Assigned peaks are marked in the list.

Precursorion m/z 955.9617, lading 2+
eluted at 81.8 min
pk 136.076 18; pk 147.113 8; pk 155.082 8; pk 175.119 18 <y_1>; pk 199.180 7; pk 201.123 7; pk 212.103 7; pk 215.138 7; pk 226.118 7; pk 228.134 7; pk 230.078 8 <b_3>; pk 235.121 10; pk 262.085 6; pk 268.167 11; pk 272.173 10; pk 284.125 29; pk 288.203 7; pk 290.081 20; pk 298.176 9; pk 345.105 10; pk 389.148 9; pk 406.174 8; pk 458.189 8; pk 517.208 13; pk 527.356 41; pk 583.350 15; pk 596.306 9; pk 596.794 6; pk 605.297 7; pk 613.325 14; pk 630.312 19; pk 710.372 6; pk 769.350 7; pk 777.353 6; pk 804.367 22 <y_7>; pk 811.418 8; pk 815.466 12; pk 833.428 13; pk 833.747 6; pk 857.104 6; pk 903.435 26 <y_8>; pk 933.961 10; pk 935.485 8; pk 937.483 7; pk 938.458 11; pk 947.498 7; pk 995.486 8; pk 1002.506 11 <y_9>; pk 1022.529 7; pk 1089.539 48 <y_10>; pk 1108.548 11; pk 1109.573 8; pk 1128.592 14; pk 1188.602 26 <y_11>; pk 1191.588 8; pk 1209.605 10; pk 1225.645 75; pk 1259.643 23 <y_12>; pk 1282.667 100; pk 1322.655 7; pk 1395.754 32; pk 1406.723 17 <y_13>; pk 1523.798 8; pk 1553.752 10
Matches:
1) GDGQFFAVSVVC[Propionamide]PETGAR [0.75]
Precursor neutral mass: 1909.909 Da

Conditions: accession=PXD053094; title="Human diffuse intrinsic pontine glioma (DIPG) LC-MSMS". The biological material was derived from Homo sapiens. Conditions of this sample: material: anti-Flag immunoprecipitate from whole-cell lysate; extract: Flag affinity pull-down, SDS-PAGE gel bands. The proteins underwent trypsin digestion. Instrument: Q Exactive HF (fragmentation by HCD).